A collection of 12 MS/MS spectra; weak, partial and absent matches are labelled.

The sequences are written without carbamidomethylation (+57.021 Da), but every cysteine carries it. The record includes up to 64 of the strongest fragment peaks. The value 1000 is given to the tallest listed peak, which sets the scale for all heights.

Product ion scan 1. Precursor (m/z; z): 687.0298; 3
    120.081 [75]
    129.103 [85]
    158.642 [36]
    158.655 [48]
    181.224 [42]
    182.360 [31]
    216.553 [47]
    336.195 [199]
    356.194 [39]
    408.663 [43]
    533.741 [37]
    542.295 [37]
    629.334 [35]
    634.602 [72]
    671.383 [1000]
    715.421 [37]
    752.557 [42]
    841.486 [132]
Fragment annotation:
| m/z | ion |
|---|---|
| 671.38 | y6 |
| 336.20 | y6^2 |
| 841.49 | y8 +GL |
| 629.33 | y12^2 |
| 356.19 | b4 |
| 542.30 | b6 +SV |
| 120.08 | F immonium |
Plausible peptides:
- VAGQSVIFEGTEGLPAQISR [0.90]
PTMs: none; Backbone bonds with an ion: 5 of 19; Protein's organism: Escherichia coli; Precursor neutral mass: 2058.068 Da

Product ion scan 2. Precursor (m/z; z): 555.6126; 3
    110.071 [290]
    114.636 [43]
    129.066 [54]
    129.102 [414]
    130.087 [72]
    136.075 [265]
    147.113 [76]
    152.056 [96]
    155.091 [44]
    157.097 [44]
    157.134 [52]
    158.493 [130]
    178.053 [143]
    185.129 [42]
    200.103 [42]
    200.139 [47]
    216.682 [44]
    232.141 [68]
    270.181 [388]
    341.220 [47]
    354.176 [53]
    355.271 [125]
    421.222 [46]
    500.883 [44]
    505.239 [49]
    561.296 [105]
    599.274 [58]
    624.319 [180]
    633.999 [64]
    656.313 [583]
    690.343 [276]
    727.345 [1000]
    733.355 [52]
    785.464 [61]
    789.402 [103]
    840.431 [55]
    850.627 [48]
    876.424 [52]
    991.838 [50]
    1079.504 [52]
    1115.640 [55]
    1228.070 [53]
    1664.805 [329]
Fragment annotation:
| m/z | ion |
|---|---|
| 232.14 | y2 +GR |
| 561.30 | y5 +TLD |
| 690.34 | y6 +E |
| 789.40 | y7 +V |
| 733.36 | y13^2 |
| 200.10 | b2 +AQ |
| 876.42 | b8 |
| 136.08 | Y immonium |
Plausible peptides:
- AQAKEQGYVETLDGR [0.90]
PTMs: none; Backbone bonds with an ion: 5 of 14; Protein's organism: Escherichia coli; Precursor neutral mass: 1663.816 Da

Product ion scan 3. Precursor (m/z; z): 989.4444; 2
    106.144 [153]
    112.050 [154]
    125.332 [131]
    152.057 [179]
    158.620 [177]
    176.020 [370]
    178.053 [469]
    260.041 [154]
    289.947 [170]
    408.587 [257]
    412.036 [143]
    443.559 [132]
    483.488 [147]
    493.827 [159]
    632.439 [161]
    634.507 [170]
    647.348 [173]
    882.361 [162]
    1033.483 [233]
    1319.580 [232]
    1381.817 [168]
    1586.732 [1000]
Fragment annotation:
| m/z | ion |
|---|---|
| 647.35 | y5 |
| 1033.48 | y9 |
| 1319.58 | y12 +NGD |
| 1586.73 | y15 +PAV |
Plausible peptides:
- FDEPAVNGDSPDSPFQQK [0.60]
Precursor neutral mass: 1976.874 Da

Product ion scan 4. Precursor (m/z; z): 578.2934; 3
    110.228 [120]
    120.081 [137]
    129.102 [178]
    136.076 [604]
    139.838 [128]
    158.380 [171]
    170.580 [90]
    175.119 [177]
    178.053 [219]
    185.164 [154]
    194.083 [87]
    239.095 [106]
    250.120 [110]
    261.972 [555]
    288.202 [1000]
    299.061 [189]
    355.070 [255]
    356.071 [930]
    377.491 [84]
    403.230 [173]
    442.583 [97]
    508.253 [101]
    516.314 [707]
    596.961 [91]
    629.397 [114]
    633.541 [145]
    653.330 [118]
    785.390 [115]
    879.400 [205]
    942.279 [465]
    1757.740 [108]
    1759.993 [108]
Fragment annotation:
| m/z | ion |
|---|---|
| 175.12 | y1 +R |
| 288.20 | y2 +I |
| 403.23 | y3 +D |
| 516.31 | y4 +L |
| 629.40 | y5 +L |
| 120.08 | F immonium |
| 136.08 | Y immonium |
Plausible peptides:
- YYRTGFNDSLLDIR [0.90]
PTMs: none; Backbone bonds with an ion: 5 of 13; Protein's organism: Escherichia coli; Precursor neutral mass: 1731.858 Da

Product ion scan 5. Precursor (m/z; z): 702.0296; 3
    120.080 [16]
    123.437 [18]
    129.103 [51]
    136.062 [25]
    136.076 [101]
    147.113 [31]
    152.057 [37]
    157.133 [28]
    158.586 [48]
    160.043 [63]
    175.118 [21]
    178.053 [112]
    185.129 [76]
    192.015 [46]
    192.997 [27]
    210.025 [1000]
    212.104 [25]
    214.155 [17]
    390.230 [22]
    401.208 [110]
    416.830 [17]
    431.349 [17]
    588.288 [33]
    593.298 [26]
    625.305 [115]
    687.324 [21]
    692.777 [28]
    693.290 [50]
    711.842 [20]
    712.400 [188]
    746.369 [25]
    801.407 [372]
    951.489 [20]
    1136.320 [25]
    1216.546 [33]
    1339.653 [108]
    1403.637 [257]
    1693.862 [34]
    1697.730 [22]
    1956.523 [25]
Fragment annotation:
| m/z | ion |
|---|---|
| 147.11 | y1 +K |
| 390.23 | y4 +GSV |
| 801.41 | y8 |
| 401.21 | y8^2 |
| 588.29 | y11^2 +PNY |
| 185.13 | b2 +AL |
| 129.10 | y1-H2O |
| 687.32 | y7-NH3 |
| 157.13 | a2 |
| 120.08 | F immonium |
| 136.08 | Y immonium |
Plausible peptides:
- ALLSQFPTAPNYPQADGSVK [0.90]
PTMs: none; Backbone bonds with an ion: 5 of 19; Protein's organism: Escherichia coli; Precursor neutral mass: 2103.067 Da

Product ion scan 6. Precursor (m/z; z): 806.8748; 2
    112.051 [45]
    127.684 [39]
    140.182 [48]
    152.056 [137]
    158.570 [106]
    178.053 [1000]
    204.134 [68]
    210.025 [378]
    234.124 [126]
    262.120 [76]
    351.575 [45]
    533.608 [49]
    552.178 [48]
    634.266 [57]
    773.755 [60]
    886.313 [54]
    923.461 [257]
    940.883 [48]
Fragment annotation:
| m/z | ion |
|---|---|
| 204.13 | y2 +GK |
| 923.46 | y8 |
| 262.12 | b2 +NF |
| 234.12 | a2 |
Plausible peptides:
- NFAGGDQPSMQYIGK [0.60]
Precursor neutral mass: 1611.735 Da

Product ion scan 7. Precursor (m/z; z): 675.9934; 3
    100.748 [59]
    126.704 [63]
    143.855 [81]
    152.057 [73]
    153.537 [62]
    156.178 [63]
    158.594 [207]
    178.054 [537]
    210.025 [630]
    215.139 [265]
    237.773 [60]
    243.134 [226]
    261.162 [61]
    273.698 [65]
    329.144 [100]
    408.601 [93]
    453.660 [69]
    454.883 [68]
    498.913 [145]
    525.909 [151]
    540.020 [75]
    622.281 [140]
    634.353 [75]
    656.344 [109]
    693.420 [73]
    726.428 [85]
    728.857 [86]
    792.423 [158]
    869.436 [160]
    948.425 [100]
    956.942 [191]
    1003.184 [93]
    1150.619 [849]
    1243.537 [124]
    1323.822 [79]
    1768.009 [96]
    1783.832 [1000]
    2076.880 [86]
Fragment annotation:
| m/z | ion |
|---|---|
| 1243.54 | y10 |
| 622.28 | y10^2 |
| 1783.83 | y15 |
| 956.94 | y16^2 +E |
| 243.13 | b2 +IE |
| 948.43 | y16-NH3^2 |
| 215.14 | a2 |
| 329.14 | int(DNV) |
Plausible peptides:
- IEDNVVIHENNVENMTR [0.60]
Precursor neutral mass: 2024.958 Da

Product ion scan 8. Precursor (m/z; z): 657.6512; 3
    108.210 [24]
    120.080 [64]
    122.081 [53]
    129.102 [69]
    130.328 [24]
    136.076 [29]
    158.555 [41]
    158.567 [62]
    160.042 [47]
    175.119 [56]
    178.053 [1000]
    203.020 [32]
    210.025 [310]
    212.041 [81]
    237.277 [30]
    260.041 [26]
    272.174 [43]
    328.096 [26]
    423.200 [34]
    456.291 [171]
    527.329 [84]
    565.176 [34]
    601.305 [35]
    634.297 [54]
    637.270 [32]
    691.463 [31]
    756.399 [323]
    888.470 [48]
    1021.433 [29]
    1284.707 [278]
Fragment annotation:
| m/z | ion |
|---|---|
| 175.12 | y1 +R |
| 456.29 | y4 +PAL |
| 527.33 | y5 +A |
| 756.40 | y7 +ND |
| 423.20 | b4 |
| 120.08 | F immonium |
Plausible peptides:
- EGHVVGFM[+15.9949]GDGINDAPALR [0.90]
PTMs: oxidation on M8; Backbone bonds with an ion: 5 of 18; Protein's organism: Escherichia coli; Precursor neutral mass: 1969.932 Da

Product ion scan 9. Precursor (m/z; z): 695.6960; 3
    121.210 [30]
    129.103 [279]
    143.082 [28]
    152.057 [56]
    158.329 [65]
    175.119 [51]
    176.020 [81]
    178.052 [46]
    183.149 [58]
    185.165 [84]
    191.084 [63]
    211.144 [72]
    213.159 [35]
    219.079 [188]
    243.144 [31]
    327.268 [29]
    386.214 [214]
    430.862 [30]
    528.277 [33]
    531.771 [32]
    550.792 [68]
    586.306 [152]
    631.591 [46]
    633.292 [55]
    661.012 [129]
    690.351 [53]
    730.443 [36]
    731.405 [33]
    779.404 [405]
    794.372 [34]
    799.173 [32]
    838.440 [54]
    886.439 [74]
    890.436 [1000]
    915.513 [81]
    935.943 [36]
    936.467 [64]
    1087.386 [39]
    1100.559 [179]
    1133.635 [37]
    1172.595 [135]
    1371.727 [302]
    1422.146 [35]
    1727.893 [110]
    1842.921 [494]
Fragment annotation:
| m/z | ion |
|---|---|
| 175.12 | y1 +R |
| 386.21 | y3 +PN |
| 531.77 | y8^2 |
| 779.40 | y13^2 |
| 1727.89 | y15 +GI |
| 1842.92 | y16 +D |
| 243.14 | b2 +NK |
| 528.28 | b5 +DGI |
| 890.44 | b16-NH3^2 |
| 183.15 | int(IP-CO) |
| 211.14 | int(IP) |
Plausible peptides:
- NKDGIPAVVERLEYDPNR [0.90]
PTMs: none; Backbone bonds with an ion: 6 of 17; Protein's organism: Escherichia coli; Precursor neutral mass: 2084.066 Da

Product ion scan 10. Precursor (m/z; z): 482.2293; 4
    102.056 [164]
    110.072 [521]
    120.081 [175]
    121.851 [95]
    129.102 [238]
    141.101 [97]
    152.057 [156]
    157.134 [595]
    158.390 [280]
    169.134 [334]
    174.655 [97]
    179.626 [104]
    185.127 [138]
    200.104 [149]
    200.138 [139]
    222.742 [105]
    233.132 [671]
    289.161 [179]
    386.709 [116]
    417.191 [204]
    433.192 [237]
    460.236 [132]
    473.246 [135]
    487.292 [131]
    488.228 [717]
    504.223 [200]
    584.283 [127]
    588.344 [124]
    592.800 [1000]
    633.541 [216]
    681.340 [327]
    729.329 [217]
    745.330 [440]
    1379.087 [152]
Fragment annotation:
| m/z | ion |
|---|---|
| 289.16 | y2 +NR |
| 745.33 | y6 |
| 417.19 | b3 +RME |
| 488.23 | b4 +A |
| 433.19 | y7-NH3^2 |
| 584.28 | b5-NH3 |
| 460.24 | a4 |
| 102.06 | E immonium |
| 110.07 | H immonium |
Plausible peptides:
- RMEAINESLHPPM[+15.9949]DNR [0.90]
PTMs: oxidation on M13; Backbone bonds with an ion: 4 of 15; Protein's organism: Escherichia coli; Precursor neutral mass: 1924.888 Da

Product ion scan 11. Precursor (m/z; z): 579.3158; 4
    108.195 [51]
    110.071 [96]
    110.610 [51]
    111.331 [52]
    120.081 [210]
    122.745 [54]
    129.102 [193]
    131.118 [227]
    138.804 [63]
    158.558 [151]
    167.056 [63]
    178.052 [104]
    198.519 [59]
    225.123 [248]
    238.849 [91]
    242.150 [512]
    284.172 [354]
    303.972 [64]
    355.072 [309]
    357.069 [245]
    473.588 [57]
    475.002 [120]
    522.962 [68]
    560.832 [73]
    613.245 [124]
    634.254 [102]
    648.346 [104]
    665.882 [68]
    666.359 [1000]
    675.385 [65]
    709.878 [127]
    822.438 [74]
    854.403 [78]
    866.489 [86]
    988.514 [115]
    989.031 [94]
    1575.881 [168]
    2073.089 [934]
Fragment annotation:
| m/z | ion |
|---|---|
| 284.17 | y2 +HK |
| 666.36 | y6 |
| 560.83 | y10^2 |
| 1575.88 | y14 |
| 866.49 | y16^2 +GV |
| 988.51 | y18^2 +DE |
| 2073.09 | y19 +P |
| 242.15 | b2 +LQ |
| 129.10 | y1-H2O |
| 648.35 | y6-H2O |
| 665.88 | y12-NH3^2 |
| 225.12 | b2-NH3 |
| 613.25 | int(PDEGVD) |
| 110.07 | H immonium |
Plausible peptides:
- LQPDEGVDIQVLNKVPGLDHK [0.90]
PTMs: none; Backbone bonds with an ion: 7 of 20; Protein's organism: Escherichia coli; Precursor neutral mass: 2313.234 Da

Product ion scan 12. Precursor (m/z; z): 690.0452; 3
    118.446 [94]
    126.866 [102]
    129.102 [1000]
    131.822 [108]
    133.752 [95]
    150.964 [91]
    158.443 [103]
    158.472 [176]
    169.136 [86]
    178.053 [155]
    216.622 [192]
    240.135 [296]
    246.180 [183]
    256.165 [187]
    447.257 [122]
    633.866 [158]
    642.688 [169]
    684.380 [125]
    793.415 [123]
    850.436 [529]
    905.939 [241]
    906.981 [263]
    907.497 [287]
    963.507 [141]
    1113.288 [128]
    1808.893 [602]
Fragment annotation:
| m/z | ion |
|---|---|
| 246.18 | y2 +VK |
| 850.44 | y14^2 |
| 906.98 | y15^2 +I |
| 642.69 | y16^3 +L |
| 256.17 | b3 +AAL |
| 129.10 | y1-H2O |
| 684.38 | precursor-NH3^3 |
Plausible peptides:
- AALIDCLAPDRRVEIEVK [0.60]
Precursor neutral mass: 2067.114 Da

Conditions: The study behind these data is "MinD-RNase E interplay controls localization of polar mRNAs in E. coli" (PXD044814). Material from Escherichia coli was analysed. Minicells purified and lysed; anti-GFP pull-down of MS2-GFP-bound mRNA-protein complexes; on-bead trypsin digestion, C18 stage tips; nano-UPLC (Easy-nLC1000) 240-min gradient on Q Exactive Plus, HCD; MaxQuant/Perseus analysis. enzyme=trypsin. Mass spectrometer used: Q Exactive Plus. Multiply charged fragments may be listed at their singly charged m/z, since the data were charge-deconvoluted.